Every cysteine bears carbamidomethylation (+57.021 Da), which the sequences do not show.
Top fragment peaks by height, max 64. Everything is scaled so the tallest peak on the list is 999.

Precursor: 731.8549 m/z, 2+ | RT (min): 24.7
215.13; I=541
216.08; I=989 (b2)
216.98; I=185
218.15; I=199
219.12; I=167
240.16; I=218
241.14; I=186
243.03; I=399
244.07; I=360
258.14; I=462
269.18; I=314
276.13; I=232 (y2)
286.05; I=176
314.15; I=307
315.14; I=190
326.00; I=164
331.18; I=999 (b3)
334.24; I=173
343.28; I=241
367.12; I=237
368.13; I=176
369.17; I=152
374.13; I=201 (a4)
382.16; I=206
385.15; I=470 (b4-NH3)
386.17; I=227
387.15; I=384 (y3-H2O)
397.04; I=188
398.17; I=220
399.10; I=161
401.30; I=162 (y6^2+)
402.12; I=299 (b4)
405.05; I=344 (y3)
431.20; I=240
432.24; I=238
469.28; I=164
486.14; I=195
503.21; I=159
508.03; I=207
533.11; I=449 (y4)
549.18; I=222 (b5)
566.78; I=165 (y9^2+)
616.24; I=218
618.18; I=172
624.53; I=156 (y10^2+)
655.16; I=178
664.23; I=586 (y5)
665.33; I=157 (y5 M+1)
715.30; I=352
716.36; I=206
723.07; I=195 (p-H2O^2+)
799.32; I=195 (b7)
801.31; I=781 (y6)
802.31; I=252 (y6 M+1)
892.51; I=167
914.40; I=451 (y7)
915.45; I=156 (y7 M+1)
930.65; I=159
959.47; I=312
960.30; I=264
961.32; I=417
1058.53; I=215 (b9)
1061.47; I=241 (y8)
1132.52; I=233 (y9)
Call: SQDAFLHMKEEK
Match probability: 99%
Calculated mass: 1461.6922 Da
Mass error: +2.1 ppm
Backbone bonds with an ion: 9 of 11
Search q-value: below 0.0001
Protein: Quinol oxidase subunit 1 (qoxB, P34956)
Precursor neutral mass: 1461.695 Da
Residues whose order the peaks leave open: S1-Q2, E11-K12

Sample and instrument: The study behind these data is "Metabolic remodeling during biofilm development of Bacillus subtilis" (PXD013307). Material from Bacillus subtilis subsp. subtilis NCIB 3610 = ATCC 6051 = DSM 10 was analysed. The sample: strain: NCIB 3610; material: pellicle biofilm cells; time: 28 h. Proteolytic enzyme: trypsin. The spectra were recorded with HCD fragmentation. Low-resolution MS/MS; allow 0.5 m/z on fragment masses.